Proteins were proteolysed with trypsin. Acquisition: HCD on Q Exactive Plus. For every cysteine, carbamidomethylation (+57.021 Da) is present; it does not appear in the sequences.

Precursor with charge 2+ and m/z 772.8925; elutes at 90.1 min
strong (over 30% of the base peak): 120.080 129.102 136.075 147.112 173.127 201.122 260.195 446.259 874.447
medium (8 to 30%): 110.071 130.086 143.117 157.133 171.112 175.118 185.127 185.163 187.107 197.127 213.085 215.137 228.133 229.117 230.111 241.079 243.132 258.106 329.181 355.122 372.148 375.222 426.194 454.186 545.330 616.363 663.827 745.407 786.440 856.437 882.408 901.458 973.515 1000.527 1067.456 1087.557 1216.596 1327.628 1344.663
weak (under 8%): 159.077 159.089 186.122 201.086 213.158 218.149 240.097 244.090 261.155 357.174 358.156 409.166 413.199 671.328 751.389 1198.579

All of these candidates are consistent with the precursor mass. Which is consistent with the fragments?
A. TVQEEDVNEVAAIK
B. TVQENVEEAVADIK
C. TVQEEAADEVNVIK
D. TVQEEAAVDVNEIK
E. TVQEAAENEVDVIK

Choose B, TVQENVEEAVADIK.

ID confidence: fairly high
Assignments: 147.112: y_1+; 260.195: y_2+; 375.222: y_3+; 446.259: y_4+; 545.330: y_5+; 616.363: y_6+; 745.407: y_7+; 874.447: y_8+; 973.515: y_9+; 1087.557: y_10+; 1216.596: y_11+; 1344.663: y_12+; 201.122: b_2+; 329.181: b_3+; 671.328: b_6+; 129.102: y_1-H2O+; 130.086: y_1-NH3+; 856.437: y_8-H2O+; 1198.579: y_11-H2O+; 1327.628: y_12-NH3+; 663.827: y_12-H2O++; 173.127: a_2+; 143.117: internal AV-CO; 171.112: internal AV; 201.086: internal EA; 228.133: internal VQ; 229.117: internal VE; 230.111: internal QE-CO; 240.097: internal QE-H2O; 244.090: internal EN; 258.106: internal QE; 357.174: internal VQE; 358.156: internal VEE; 372.148: internal QEN